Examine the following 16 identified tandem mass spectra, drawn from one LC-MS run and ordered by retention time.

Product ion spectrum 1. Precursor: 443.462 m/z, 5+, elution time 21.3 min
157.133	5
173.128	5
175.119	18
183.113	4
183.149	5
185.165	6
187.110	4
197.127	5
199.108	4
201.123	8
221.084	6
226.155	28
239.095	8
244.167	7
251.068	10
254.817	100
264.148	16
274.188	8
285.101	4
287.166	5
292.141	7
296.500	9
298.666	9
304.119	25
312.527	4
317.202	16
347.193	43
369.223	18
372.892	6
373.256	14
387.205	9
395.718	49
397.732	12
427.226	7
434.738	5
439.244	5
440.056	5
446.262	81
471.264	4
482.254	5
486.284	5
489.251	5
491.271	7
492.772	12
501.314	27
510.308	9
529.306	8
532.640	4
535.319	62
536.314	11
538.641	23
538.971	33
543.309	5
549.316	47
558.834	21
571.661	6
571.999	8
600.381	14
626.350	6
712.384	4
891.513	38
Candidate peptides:
1. (+42.01)-SGPRRPPPPIPKPGHVQVVR (secure, 99%)
Explained intensity: 60%
Fragment assignments: y(1) 175.119, PK internal 226.155, b(7)(3+) 264.148, y(2) 274.188, PGH internal 292.141, b(8)(3+) 296.500, b(5)(2+) 298.666, b(6)(2+) 347.193, y(6)(2+) 369.223, y(10)(3+) 372.892, y(3) 373.256, b(7)-NH3(2+) 387.205, b(7)(2+) 395.718, y(7)(2+) 397.732, precursor-NH3(5+) 440.056, y(8)(2+) 446.262, b(9)(2+) 492.772, y(4) 501.314, y(9)(2+) 510.308, b(15)(3+) 538.641, b(15)(3+) M+1 538.971, b(10)(2+) 549.316, y(10)(2+) 558.834, b(16)(3+) 571.661, b(16)(3+) M+1 571.999, y(5) 600.381, y(8) 891.513

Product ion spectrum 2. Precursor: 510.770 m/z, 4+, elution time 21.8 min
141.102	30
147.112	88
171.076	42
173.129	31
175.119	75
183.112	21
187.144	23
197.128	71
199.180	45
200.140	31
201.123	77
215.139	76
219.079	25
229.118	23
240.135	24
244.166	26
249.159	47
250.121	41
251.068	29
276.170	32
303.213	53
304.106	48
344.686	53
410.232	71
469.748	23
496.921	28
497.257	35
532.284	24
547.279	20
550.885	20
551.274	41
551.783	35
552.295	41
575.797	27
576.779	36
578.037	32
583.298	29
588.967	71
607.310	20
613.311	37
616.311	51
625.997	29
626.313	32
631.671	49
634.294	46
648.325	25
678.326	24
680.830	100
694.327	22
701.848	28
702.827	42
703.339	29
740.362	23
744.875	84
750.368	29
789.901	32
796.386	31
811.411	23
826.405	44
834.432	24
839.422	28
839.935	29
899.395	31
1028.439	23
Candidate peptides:
1. FKLYKEESNRPGEVICK (probable, 90%)
Fragment assignments: y(1) 147.112, y(2) 250.121, b(2) 276.170, b(7)(2+) 469.748, y(13)(3+) 496.921, y(13)(3+) M+1 497.257, y(14)(3+) 551.274, y(10)(2+) 551.783, y(15)(3+) 588.967, y(11)-H2O(2+) 607.310, y(11)(2+) 616.311, y(16)(3+) 631.671, y(12)(2+) 680.830, y(13)(2+) 744.875, b(13)(2+) 789.901, y(14)(2+) 826.405, b(14)(2+) 839.422

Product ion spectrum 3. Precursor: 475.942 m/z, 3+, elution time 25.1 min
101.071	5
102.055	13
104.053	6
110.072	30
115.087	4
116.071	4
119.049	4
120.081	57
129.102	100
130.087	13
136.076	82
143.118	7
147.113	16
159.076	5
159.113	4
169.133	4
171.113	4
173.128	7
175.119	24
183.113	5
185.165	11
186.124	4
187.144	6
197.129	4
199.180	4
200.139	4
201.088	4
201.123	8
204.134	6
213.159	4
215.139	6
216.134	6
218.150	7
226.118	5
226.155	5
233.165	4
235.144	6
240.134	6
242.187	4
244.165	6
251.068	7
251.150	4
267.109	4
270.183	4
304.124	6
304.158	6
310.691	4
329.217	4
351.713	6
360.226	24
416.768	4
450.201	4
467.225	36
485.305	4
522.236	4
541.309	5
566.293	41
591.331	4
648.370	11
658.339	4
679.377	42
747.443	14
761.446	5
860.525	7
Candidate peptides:
1. KKIDYVLVYER (secure, 99%)
Explained intensity: 53%
Fragment assignments: imm. E 102.055, b(2)(2+) 129.102, imm. Y 136.076, y(1) 175.119, VL-CO internal 185.165, VL internal 213.159, KI internal 242.187, y(2) 304.158, y(3)-NH3 450.201, y(3) 467.225, b(4) 485.305, y(4) 566.293, b(5) 648.370, y(5) 679.377, b(6) 747.443, b(7) 860.525

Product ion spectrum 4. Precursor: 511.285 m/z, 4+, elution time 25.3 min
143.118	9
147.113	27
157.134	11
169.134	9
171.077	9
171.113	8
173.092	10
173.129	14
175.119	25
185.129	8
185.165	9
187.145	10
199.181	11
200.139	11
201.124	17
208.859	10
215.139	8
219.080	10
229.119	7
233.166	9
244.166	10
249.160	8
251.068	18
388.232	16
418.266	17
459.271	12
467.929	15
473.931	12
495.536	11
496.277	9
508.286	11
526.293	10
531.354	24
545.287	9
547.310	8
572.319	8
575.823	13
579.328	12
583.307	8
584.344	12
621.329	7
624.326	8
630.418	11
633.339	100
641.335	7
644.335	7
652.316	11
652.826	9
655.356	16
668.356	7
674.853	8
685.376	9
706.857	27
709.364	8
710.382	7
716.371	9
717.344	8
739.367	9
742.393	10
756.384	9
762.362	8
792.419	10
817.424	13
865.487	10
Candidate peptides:
1. GRLNRLPAAGSGDM(+15.99)VLATVK (probable, 90%)
Explained intensity: 31%
Fragment assignments: y(1) 147.113, y(4)-NH3(2+) 201.124, y(4) 418.266, y(5) 531.354, b(11)(2+) 547.310, b(12)(2+) 575.823, y(6) 630.418, b(13)(2+) 633.339, b(14)(2+) 706.857, b(15)(2+) 756.384

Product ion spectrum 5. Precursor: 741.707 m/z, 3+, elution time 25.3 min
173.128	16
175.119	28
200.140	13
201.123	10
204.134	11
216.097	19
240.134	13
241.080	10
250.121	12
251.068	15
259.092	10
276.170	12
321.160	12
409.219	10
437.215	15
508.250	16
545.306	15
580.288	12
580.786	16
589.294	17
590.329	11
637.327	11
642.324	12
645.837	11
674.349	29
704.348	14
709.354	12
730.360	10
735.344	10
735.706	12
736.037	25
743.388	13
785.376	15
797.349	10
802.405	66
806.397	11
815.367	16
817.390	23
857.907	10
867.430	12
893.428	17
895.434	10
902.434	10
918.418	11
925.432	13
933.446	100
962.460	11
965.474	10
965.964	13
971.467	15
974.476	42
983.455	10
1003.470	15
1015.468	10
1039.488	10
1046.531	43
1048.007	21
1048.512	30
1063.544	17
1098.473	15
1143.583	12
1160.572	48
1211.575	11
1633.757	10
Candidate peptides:
1. KFSQVSEEKNIMQEQLER (secure, 99%)
Explained intensity: 63%
Fragment assignments: y(1) 175.119, SQ internal 216.097, EE-H2O internal 241.080, EE internal 259.092, b(2) 276.170, y(4) 545.306, b(10)-H2O(2+) 580.288, y(9)(2+) 580.786, b(10)(2+) 589.294, b(5) 590.329, b(11)-NH3(2+) 637.327, b(11)(2+) 645.837, y(5) 674.349, y(11)(2+) 709.354, precursor-H2O(3+) 735.706, precursor-NH3(3+) 736.037, y(6)-NH3 785.376, y(6) 802.405, b(7) 806.397, y(13)(2+) 817.390, b(8)-NH3 918.418, y(7) 933.446, y(16)-H2O(2+) 965.474, y(16)-NH3(2+) 965.964, y(16)(2+) 974.476, y(17)-NH3(2+) 1039.488, y(8) 1046.531, y(17)(2+) 1048.007, y(17)(2+) M+1 1048.512, b(9) 1063.544, y(9) 1160.572

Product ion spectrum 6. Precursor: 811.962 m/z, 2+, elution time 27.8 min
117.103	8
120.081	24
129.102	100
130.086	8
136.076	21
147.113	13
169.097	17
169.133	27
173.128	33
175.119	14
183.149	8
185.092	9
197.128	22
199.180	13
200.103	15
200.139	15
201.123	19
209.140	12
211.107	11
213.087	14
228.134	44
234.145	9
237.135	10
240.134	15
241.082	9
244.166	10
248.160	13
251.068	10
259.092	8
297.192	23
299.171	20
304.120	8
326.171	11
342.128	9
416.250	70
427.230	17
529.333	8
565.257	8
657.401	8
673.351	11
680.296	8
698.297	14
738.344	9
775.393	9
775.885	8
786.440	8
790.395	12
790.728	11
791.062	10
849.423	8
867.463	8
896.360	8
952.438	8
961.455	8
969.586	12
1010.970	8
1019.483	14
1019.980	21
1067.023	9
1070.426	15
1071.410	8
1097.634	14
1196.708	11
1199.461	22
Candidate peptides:
1. VQAQVQAQLGAIPAKT (secure, 99%)
Explained intensity: 26%
Fragment assignments: a(2) 200.139, b(2)-NH3 211.107, b(2) 228.134, y(2) 248.160, PAK internal 297.192, b(3) 299.171, y(4) 416.250, b(4) 427.230, y(5) 529.333, y(7) 657.401, y(11) 1097.634, y(12) 1196.708

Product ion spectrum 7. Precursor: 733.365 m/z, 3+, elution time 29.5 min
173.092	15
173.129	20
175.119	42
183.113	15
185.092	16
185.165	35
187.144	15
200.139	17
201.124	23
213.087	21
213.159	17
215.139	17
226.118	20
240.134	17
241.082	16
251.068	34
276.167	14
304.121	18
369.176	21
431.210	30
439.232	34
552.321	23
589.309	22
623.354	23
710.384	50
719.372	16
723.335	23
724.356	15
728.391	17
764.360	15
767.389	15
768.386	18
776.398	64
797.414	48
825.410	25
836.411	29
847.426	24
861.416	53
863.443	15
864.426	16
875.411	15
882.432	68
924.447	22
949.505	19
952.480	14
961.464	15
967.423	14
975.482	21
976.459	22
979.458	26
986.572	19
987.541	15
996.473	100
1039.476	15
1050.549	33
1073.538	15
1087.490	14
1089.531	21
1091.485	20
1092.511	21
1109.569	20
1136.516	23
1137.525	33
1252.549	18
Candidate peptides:
1. NKGLFTADQNLNGDSAIYTR (secure, 98%)
Explained intensity: 34%
Fragment assignments: y(1) 175.119, b(2)-NH3 226.118, y(2) 276.167, y(3) 439.232, y(4) 552.321, y(5) 623.354, y(6) 710.384, y(7) 825.410, b(8) 847.426, y(8)-H2O 864.426, y(8) 882.432, b(9) 975.482, y(9)-NH3 979.458, y(9) 996.473, b(10) 1089.531, y(10) 1109.569

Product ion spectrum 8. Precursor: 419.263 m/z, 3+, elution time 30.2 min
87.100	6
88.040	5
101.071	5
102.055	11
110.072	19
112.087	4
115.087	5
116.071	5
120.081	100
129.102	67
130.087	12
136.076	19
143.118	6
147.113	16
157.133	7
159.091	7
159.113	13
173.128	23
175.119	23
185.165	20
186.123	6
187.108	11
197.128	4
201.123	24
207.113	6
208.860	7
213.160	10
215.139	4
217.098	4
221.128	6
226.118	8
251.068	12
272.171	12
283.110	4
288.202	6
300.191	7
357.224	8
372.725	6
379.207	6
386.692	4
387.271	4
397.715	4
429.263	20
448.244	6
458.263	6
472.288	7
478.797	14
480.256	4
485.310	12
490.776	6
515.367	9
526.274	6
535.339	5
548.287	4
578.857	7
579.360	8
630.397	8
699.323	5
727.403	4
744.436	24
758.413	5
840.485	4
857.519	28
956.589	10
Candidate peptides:
1. VSLVLNDKVLR (secure, 99%)
Explained intensity: 30%
Fragment assignments: imm. D 88.040, imm. R-NH3 112.087, a(2) 159.113, y(1) 175.119, b(2) 187.108, y(2) 288.202, b(3) 300.191, y(6)(2+) 372.725, y(3) 387.271, y(7)(2+) 429.263, y(8)(2+) 478.797, y(4) 515.367, y(9)(2+) 535.339, y(10)(2+) 578.857, y(10)(2+) M+1 579.360, y(5) 630.397, y(6)-NH3 727.403, y(6) 744.436, y(7)-NH3 840.485, y(7) 857.519, y(8) 956.589

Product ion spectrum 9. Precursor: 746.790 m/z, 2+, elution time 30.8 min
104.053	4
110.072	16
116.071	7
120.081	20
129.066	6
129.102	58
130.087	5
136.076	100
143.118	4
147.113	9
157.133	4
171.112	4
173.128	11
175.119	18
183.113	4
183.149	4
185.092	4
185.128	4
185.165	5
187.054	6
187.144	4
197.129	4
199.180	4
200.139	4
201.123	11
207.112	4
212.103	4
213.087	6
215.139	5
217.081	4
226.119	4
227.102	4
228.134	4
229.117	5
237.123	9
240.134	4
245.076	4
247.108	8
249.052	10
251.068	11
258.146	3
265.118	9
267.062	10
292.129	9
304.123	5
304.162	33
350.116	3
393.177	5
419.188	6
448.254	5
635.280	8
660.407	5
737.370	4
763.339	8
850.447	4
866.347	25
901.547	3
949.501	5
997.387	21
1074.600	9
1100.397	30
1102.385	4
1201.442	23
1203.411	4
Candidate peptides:
1. GAYTCMCQCIDER (probable, 90%)
Fragment assignments: imm. M 104.053, b(2) 129.066, imm. Y 136.076, y(1) 175.119, ID-CO internal 201.123, DE-CO internal 217.081, ID internal 229.117, YT-CO internal 237.123, DE internal 245.076, YT-H2O internal 247.108, YT internal 265.118, b(3) 292.129, y(2) 304.162, b(4) 393.177, y(3) 419.188, y(5) 635.280, y(6) 763.339, y(7) 866.347, y(8) 997.387, y(9) 1100.397, y(10) 1201.442

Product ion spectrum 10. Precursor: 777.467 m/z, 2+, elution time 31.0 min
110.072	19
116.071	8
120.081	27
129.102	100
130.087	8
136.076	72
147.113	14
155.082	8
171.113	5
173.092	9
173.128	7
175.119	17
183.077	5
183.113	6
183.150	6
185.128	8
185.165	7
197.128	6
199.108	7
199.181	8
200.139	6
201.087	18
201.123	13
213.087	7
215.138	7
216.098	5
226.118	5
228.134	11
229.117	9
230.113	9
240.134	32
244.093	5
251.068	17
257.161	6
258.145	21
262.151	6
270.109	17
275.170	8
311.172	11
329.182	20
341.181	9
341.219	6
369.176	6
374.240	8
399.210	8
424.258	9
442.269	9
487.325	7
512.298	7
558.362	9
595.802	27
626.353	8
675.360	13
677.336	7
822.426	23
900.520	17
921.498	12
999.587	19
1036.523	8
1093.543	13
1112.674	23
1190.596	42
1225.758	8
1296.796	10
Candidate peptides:
1. EKAILVNEVALVQK (secure, 99%)
Explained intensity: 39%
Fragment assignments: y(1)-H2O 129.102, y(1)-NH3 130.087, y(1) 147.113, b(2)-H2O 240.134, y(2)-H2O 257.161, b(2) 258.145, y(2) 275.170, b(3)-H2O 311.172, b(3) 329.182, LVQ internal 341.219, y(3) 374.240, b(4)-H2O 424.258, b(4) 442.269, y(4) 487.325, y(5) 558.362, y(8) 900.520, y(9) 999.587, y(10) 1112.674, y(11) 1225.758, y(12) 1296.796

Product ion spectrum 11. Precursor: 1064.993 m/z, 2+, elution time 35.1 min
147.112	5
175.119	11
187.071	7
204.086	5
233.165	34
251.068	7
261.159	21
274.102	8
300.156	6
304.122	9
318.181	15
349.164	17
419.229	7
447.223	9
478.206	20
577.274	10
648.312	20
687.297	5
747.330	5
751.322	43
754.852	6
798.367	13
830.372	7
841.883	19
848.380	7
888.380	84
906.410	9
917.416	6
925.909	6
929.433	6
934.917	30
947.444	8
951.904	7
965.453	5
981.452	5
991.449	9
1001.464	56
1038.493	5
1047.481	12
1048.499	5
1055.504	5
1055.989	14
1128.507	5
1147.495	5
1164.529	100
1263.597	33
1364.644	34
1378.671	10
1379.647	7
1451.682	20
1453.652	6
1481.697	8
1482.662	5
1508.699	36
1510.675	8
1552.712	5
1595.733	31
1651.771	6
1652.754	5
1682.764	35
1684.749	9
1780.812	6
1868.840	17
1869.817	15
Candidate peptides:
1. FLGESSGSTVYLHCAVEACR (probable, 90%)
Fragment assignments: y(1) 175.119, GE internal 187.071, a(2) 233.165, b(2) 261.159, GES internal 274.102, LGE internal 300.156, b(3) 318.181, y(3) 349.164, a(4) 419.229, b(4) 447.223, y(4) 478.206, y(5) 577.274, y(6) 648.312, b(8)-H2O 747.330, y(7) 751.322, y(14)(2+) 754.852, y(15)(2+) 798.367, y(16)(2+) 841.883, b(9)-H2O 848.380, y(8) 888.380, y(17)(2+) 906.410, b(18)-H2O(2+) 917.416, y(18)-H2O(2+) 925.909, y(18)(2+) 934.917, b(10)-H2O 947.444, b(10) 965.453, y(19)(2+) 991.449, y(9) 1001.464, precursor-H2O(2+) 1055.989, b(11) 1128.507, y(10)-NH3 1147.495, y(10) 1164.529, y(11) 1263.597, y(12) 1364.644, b(13) 1378.671, y(13) 1451.682, y(14) 1508.699, b(15) 1552.712, y(15) 1595.733, b(16) 1651.771, y(16) 1682.764, b(17) 1780.812, y(18) 1868.840

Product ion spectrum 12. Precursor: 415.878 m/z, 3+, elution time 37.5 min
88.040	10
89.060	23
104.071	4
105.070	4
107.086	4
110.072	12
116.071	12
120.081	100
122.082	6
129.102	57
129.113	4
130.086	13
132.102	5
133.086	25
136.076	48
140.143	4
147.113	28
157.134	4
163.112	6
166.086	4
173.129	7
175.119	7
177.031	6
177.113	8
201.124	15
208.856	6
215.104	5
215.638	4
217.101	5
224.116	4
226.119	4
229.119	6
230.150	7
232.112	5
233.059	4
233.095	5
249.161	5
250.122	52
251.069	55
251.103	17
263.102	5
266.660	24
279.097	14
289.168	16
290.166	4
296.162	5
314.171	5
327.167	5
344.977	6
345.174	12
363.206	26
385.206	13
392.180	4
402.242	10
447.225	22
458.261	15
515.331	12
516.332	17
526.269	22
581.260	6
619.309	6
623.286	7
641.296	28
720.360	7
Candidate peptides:
1. TKDLFDYLCK (probable, 90%)
Fragment assignments: imm. D 88.040, imm. F 120.081, y(1)-H2O 129.102, y(1)-NH3 130.086, imm. Y 136.076, y(1) 147.113, DL-CO internal 201.124, LC internal 217.101, DL internal 229.119, b(2) 230.150, y(2)-H2O 232.112, y(2)-NH3 233.095, y(2) 250.122, DY-CO internal 251.103, FD internal 263.102, DY internal 279.097, b(3)-H2O 327.167, b(3) 345.174, y(3) 363.206, DYL internal 392.180, b(4) 458.261, y(4) 526.269, y(5)-H2O 623.286, y(5) 641.296, b(6) 720.360

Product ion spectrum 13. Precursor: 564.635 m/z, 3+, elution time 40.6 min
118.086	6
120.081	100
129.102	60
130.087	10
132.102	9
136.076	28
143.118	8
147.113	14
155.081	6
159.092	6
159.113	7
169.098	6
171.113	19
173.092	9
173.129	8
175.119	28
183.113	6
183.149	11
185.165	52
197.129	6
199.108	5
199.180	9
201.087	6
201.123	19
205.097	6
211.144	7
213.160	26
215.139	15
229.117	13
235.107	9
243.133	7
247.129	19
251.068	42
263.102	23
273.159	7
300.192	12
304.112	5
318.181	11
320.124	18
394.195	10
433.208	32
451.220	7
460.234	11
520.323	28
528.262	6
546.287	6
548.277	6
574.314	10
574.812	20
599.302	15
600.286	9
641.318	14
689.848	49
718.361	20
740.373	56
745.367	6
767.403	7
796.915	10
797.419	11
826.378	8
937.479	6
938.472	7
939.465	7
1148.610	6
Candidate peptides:
1. VITPWRLPEFYDR (secure, 99%)
Explained intensity: 41%
Fragment assignments: imm. F 120.081, imm. Y 136.076, imm. W 159.092, y(1) 175.119, a(2) 185.165, b(2) 213.160, y(10)(3+) 460.234, y(8)(2+) 548.277, y(4) 600.286, y(9)(2+) 641.318, y(10)(2+) 689.848, y(11)(2+) 740.373, y(12)(2+) 796.915, y(12)(2+) M+1 797.419, y(6) 826.378, y(7) 939.465

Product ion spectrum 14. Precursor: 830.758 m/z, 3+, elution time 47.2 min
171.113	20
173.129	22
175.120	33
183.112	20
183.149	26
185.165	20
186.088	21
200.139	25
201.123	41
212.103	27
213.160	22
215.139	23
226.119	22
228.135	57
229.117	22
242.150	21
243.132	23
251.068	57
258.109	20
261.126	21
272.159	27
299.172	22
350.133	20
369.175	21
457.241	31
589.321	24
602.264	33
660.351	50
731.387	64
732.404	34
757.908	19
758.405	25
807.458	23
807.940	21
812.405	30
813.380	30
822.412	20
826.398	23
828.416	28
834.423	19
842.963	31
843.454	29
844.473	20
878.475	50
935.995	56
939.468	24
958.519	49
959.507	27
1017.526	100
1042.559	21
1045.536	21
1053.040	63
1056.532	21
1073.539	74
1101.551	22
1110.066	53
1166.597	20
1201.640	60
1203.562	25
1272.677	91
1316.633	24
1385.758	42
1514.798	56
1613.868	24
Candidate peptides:
1. SALNAYDAAVEIAKDNLAATCPIR (probable, 90%)
Fragment assignments: AV internal 171.113, y(1) 175.120, NA internal 186.088, AK internal 200.139, VE-CO internal 201.123, LN internal 228.135, VE internal 229.117, AAV internal 242.150, DAA internal 258.109, b(3) 272.159, ALN internal 299.172, AYD internal 350.133, b(4)-NH3 369.175, b(5) 457.241, y(5) 589.321, y(6) 660.351, y(7) 731.387, y(14)(2+) 757.908, y(14)(2+) M+1 758.405, y(16)(2+) 842.963, y(8) 844.473, y(17)(2+) 878.475, y(18)(2+) 935.995, y(9) 958.519, y(19)(2+) 1017.526, y(20)(2+) 1053.040, y(10)-NH3 1056.532, y(10) 1073.539, y(21)-NH3(2+) 1101.551, y(21)(2+) 1110.066, y(22)(2+) 1166.597, y(11) 1201.640, y(12) 1272.677, y(13) 1385.758, y(14) 1514.798, y(15) 1613.868

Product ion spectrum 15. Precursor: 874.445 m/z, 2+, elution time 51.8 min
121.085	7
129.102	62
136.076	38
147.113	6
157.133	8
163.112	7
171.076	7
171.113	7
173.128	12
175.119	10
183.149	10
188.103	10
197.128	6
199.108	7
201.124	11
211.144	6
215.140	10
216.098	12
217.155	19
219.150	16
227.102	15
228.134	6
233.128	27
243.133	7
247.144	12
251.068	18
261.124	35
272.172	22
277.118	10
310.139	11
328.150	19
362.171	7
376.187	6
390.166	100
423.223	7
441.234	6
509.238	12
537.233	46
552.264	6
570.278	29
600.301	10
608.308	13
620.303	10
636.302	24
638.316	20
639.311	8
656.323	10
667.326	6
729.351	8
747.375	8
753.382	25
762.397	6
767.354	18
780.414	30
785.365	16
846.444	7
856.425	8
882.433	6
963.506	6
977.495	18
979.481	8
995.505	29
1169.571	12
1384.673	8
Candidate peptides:
1. NTPETLEPIPYEFVV (secure, 99%)
Explained intensity: 51%
Fragment assignments: imm. Y 136.076, a(2) 188.103, b(2) 216.098, y(2) 217.155, TPE-H2O internal 310.139, TPE internal 328.150, EFV internal 376.187, PYE internal 390.166, PETL internal 441.234, PYEF internal 537.233, PETLE internal 570.278, PIPYE internal 600.301, PYEFV internal 636.302, b(6)-H2O 638.316, b(6) 656.323, PETLEP internal 667.326, PIPYEF internal 747.375, y(6) 753.382, b(7)-H2O 767.354, b(7) 785.365, b(8) 882.433, y(8) 963.506, b(9)-H2O 977.495, b(9) 995.505, b(12) 1384.673

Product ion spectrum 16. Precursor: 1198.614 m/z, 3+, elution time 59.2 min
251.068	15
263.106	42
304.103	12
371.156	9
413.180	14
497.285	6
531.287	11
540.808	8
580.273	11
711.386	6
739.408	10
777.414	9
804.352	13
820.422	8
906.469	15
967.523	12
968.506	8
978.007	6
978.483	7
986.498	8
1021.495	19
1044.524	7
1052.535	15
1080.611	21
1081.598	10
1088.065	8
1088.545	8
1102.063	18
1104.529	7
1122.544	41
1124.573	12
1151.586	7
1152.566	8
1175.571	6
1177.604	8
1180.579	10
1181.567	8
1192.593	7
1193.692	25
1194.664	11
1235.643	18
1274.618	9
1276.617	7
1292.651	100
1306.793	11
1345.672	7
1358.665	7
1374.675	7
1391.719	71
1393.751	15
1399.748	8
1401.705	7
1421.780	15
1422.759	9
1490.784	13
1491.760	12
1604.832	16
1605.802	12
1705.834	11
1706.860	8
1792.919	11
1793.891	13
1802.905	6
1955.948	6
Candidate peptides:
1. RKPDEIVELILDNCYSTNVVGLTDEFVNLER (probable, 90%)
Fragment assignments: b(4) 497.285, y(4) 531.287, b(9)(2+) 540.808, b(6) 739.408, y(6) 777.414, y(7) 906.469, b(8) 967.523, y(17)(2+) 978.483, b(17)-H2O(2+) 986.498, y(8) 1021.495, b(18)(2+) 1052.535, b(9) 1080.611, b(19)(2+) 1102.063, y(9)-H2O 1104.529, y(9) 1122.544, b(20)(2+) 1151.586, precursor-H2O(3+) 1192.593, b(10) 1193.692, y(10) 1235.643, y(11)-H2O 1274.618, y(11) 1292.651, b(11) 1306.793, y(12)-NH3 1374.675, y(12) 1391.719, b(12) 1421.780, y(13) 1490.784, y(14) 1604.832, y(16) 1792.919, y(17) 1955.948

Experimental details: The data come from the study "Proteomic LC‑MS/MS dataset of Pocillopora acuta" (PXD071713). Sample species: Pocillopora acuta. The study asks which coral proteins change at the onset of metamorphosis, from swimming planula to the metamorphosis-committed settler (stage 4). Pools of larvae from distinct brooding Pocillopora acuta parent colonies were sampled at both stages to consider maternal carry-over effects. Recorded for this sample: material: whole larvae (pool of 10); time: planula larva. Protein cleavage by trypsin. The peptide ions were fragmented by HCD; the mass spectrometer was Q Exactive HF.